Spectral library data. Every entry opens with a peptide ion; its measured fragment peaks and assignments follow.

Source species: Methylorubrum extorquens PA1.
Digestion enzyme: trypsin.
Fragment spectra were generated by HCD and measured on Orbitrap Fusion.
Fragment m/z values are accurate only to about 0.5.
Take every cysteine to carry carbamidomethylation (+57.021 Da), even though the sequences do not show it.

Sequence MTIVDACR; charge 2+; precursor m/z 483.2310
112.11 5
120.25 4
136.21 4
143.05 4
160.02 50
175.20 10 y1
177.11 4
185.16 19
187.16 17
205.09 37 a2
213.20 6
215.13 50 b2-H2O
223.20 8
232.22 5
233.04 38 b2
234.04 4
267.06 7
318.23 5
328.22 33 b3-H2O
330.20 5
389.20 4 y3-NH3
399.44 4
406.25 40 y3
407.36 9 y3 M+1
417.15 4
474.36 5 parent-H2O++
489.30 10
503.20 5 y4-H2O
521.26 67 y4
522.30 12 y4 M+1
598.85 4
603.41 4
620.41 100 y5
621.45 16 y5 M+1
675.66 4
733.53 61 y6
734.53 18 y6 M+1
834.58 24 y7
835.52 6 y7 M+1
844.53 5
Reliability: 99%

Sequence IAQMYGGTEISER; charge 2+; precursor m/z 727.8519
136.08 17 Imm-Y
157.00 17
185.18 29 b2
200.02 22
232.03 11
260.19 18
266.92 9
295.24 11 b3-H2O
304.37 12 y2
313.23 99 b3
333.37 12
368.26 17
391.27 26 y3
423.31 11
430.39 9
444.47 26
451.40 9
463.61 12
476.41 20
494.44 15
504.48 20 y4
505.51 9 y4 M+1
534.40 11
562.31 10
564.94 9
618.65 14
626.97 55 y11-H2O++
627.79 23
668.43 10
734.64 13
791.43 27 y7
848.52 97 y8
849.59 16 y8 M+1
854.51 16
855.48 11
968.63 9
1011.61 100 y9
1012.59 21 y9 M+1
1013.48 11
1142.58 31 y10
Reliability: 99%

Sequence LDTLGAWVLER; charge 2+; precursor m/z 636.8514
157.13 94 y1-H2O
175.22 35 y1
185.12 73
187.19 20
201.08 32 a2
229.11 47 b2
254.08 25
284.20 22
297.25 20
304.05 13
312.22 42 b3-H2O
325.27 26
330.16 23 b3
343.25 15
379.15 14
397.17 19
415.47 13
417.40 21 y3
430.83 15
442.37 14
504.36 40
513.94 19 y9-H2O++
516.45 14 y4
543.38 14 a6
600.52 13
617.58 39
685.53 19 y5-NH3
702.56 31 y5
730.74 14
731.48 13
766.81 14
773.53 32 y6
816.75 19
830.58 100 y7
831.62 85
832.58 19
860.49 27
930.74 15
1044.73 33 y9
1088.64 16
Reliability: 99%

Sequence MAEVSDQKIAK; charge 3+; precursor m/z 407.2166
129.09 73
130.16 79
143.18 22
147.15 41 y1
155.02 26
173.08 43
175.07 68 a2
183.11 28
185.14 28 b2-H2O
201.18 100
213.11 19
218.22 15 y2
272.23 53
284.02 17
285.77 62
294.34 22 y5++
306.05 15
331.35 25 y3
332.24 15
351.67 36 y6++
395.70 26 y7++
401.28 21 parent-H2O+++
445.03 24 y8++
475.98 35
488.44 20
500.72 31
502.12 38 b9++
531.53 15
544.74 19 y10++
572.47 22
585.30 16
587.53 26 y5
602.51 41
618.57 23
643.55 16
688.53 30
702.63 18 y6
703.52 19
789.58 49 y7
790.72 51
Reliability: 99%

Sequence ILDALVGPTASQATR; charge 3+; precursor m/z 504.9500
143.17 20
159.16 31
171.10 16
175.09 19 y1
185.15 21
187.05 32
199.20 95 a2
227.21 23 b2
272.22 24
300.13 100
342.22 19 b3
347.31 26 y3
358.78 21
389.40 22
399.36 21
401.20 18
413.30 41 b4
414.39 16 b4 M+1
416.28 30 y8++
428.39 16
435.83 34
475.36 26 y4
485.33 17
492.42 22
498.25 19
526.46 19 b5
529.34 37
562.33 55 y5
625.86 17
633.48 57 y6
636.90 43
642.37 25
666.47 19
686.73 25
734.52 24 y7
773.62 19
813.47 25
836.85 19
870.66 49
888.67 28 y9
Reliability: 99%